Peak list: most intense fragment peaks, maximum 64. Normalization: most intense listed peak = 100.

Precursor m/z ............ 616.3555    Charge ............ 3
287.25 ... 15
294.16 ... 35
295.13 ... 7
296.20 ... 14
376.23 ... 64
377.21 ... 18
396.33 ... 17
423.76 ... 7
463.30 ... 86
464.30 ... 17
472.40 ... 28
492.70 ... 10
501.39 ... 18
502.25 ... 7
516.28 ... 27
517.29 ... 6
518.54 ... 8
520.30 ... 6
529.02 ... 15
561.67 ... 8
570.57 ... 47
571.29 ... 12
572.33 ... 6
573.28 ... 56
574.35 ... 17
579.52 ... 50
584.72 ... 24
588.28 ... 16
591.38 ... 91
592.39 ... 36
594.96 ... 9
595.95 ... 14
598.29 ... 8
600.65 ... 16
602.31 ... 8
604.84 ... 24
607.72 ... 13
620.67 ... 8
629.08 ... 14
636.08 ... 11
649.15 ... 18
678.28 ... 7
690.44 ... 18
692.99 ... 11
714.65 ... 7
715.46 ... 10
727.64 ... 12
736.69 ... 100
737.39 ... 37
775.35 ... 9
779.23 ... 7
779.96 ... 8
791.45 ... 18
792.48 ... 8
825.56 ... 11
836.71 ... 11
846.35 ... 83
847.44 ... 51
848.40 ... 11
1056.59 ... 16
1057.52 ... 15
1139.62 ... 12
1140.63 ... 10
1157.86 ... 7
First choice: (tmt)-TSIEDAPITVQSK(tmt) - 0.99
Monoisotopic mass: 1846.0453 Da
Precursor error: -0.4 ppm
Explained intensity: 63%
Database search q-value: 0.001
Source protein: Nebulin (Neb, A0A571BF58)
Location: 989-1001
Precursor neutral mass: 1846.045 Da
Order not shown by the fragments: T1-S2, I3-D5
Fragment annotation: y1 376.23, y2 463.30, y3 591.38, y3^2 296.20, y4 690.44, y5 791.45, y5^2 396.33, y7^2 501.39, y11^2 715.46, b5 775.35, b6 846.35, b6^2 423.76, b7^2 472.40, b8 1056.59, b8^2 529.02, b9^2 579.52, b10^2 629.08, b11^2 692.99, b12^2 736.69, b9-H2O 1139.62, b9-H2O^2 570.57, y1 isotope 377.21, y2 isotope 464.30, y3 isotope 592.39, y5 isotope 792.48, b6 isotope 847.44, b9-H2O isotope 1140.63

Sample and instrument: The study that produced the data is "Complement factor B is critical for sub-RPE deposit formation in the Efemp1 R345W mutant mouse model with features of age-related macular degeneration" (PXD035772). Species: Mus musculus. For digestion, trypsin was used. The measurements used Orbitrap Fusion Lumos as the mass spectrometer and CID for fragmentation. MS2 resolution: low (0.5 m/z tolerance).